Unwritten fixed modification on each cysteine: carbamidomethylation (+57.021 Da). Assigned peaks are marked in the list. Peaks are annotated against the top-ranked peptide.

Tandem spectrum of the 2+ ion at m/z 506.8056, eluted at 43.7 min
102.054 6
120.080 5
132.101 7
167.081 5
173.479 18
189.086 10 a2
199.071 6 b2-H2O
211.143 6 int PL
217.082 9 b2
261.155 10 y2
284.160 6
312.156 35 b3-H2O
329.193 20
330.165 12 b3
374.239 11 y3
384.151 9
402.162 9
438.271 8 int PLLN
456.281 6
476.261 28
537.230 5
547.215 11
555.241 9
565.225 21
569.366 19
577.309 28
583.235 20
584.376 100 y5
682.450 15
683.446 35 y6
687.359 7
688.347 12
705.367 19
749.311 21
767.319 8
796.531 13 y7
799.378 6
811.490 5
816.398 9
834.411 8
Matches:
* DTLVPLLNK - 99%
Modified residues: none | Elemental formula: C46H81N11O14 | Precursor error: +0.2 ppm | Cleavages seen: 5 of 8 | Neutral mass: 1011.597 Da | Order not fixed by the main ion series: D1-T2, P5-L6, N8-K9
Likely co-fragmented peptide: KVVLEIEQTFGPR, 3+, precursor 505.96. Ions: 329.193: y3 | 476.261: y4 | 569.366: b5 | 577.309: y5 | 682.450: b6 | 705.367: y6 | 811.490: b7 | 834.411: y7

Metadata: The sample material stems from Schizosaccharomyces japonicus. The study asks which proteins stably or transiently associate with the nuclear poly(A)-binding protein Pab2 in fission yeast Schizosaccharomyces japonicus, as part of work on Pab2's role in centromeric heterochromatin. Biotinylated proteins from a strain expressing Pab2-TurboID were compared with those from the untagged parental strain. Sample conditions: material: vegetative cells; genotype: Pab2-TurboID fusion; treatment: bait: Pab2-TurboID proximity labeling; extract: streptavidin enrichment of biotinylated proteins. Cleaved with trypsin. MS instrument: Orbitrap Fusion | fragmentation: HCD.